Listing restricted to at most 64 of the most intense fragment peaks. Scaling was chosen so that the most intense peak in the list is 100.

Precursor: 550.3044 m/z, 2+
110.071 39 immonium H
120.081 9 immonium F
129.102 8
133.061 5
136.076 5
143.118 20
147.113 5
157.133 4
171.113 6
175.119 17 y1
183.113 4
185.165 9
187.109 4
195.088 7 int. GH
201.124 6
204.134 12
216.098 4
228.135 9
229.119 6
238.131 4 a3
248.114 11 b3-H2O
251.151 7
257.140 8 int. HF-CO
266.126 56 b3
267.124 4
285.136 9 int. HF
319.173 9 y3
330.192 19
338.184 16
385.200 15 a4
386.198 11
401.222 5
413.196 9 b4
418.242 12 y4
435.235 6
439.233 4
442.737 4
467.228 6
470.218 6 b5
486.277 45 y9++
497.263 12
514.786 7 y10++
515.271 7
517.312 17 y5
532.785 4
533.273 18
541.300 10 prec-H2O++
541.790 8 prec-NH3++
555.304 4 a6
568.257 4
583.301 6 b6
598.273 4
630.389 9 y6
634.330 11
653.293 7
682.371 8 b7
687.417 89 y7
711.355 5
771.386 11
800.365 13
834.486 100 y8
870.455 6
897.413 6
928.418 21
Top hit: AGHFGLVVGSR (confidence 0.99)
Formula: C49H78N16O13; Precursor mass error: +0.7 ppm; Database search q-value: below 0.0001; Protein match: Possible bifunctional enzyme long-chain acyl-CoA synthase and lipase (Rv1683, O33185); Protein positions: 336-346; Measured neutral mass: 1098.594 Da
Probably co-isolated: AVGAFAEDYR, 2+, precursor 549.77. Ions: b2 171.113, b3 228.135, y2 338.184, y5 653.293, y6 800.365, y8 928.418

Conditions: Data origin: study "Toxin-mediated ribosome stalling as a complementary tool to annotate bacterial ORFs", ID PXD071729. Taxon: Mycobacterium tuberculosis H37Rv. The protein sample was treated with trypsin for digestion. Spectra from Orbitrap Eclipse.